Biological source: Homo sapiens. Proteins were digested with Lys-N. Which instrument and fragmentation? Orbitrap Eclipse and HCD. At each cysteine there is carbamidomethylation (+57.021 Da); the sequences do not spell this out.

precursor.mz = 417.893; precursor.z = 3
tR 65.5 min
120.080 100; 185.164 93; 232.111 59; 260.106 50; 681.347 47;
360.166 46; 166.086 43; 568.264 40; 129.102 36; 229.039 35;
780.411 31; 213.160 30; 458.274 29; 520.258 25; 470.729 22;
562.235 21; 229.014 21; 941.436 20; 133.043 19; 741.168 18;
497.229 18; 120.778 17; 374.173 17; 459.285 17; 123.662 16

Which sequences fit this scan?
VLVCVLAHHFG
Confidence in the match: 0.99
Next best: none

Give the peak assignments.
120.080 immonium F
133.043 immonium C(cam)
185.164 a2
213.160 b2
232.111 VC-CO internal
260.106 VC internal
360.166 y3
470.729 y8++
497.229 y4
520.258 y9++
568.264 y5
681.347 y6
780.411 y7

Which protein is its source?
Hemoglobin subunit beta (HBB, P68871), residues 110 to 120.

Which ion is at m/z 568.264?
The annotation at m/z 568.264 is y5, which stands for the last 5 residues (AHHFG), charge 1+.

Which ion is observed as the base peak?
The signal at m/z 120.080 corresponds to immonium F, namely the immonium ion of phenylalanine.